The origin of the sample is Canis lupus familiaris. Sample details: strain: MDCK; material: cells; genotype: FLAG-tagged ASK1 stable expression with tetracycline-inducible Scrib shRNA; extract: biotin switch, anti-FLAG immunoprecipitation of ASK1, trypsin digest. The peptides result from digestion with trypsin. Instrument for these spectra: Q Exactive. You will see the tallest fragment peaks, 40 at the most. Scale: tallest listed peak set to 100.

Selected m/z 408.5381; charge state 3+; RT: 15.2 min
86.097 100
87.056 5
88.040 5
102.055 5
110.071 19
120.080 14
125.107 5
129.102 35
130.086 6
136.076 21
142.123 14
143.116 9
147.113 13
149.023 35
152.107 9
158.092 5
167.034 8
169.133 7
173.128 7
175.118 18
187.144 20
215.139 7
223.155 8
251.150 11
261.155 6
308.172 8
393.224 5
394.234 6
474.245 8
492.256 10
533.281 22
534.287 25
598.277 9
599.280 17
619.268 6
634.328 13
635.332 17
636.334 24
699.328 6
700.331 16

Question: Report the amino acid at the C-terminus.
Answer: Residue: lysine (K).

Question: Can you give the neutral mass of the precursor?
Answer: Subtract 1.00728 from the m/z and multiply the result by 3: 1222.592 Da.

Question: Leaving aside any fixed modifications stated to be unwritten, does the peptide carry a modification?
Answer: No, none.

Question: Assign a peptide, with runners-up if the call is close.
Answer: HLGPSLDQDNK (99%)

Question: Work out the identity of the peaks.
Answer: 147.113 is y1, 261.155 is y2, 619.268 is y5, 251.150 is b2, 308.172 is b3, 492.256 is b5, 129.102 is y1-H2O, 130.086 is y1-NH3, 474.245 is b5-H2O, 223.155 is a2, 86.097 is L/I immonium, 87.056 is N immonium, 88.040 is D immonium, 110.071 is H immonium

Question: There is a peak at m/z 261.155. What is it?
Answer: At m/z 261.155: y2, corresponding to the last 2 residues (NK), charge 1+.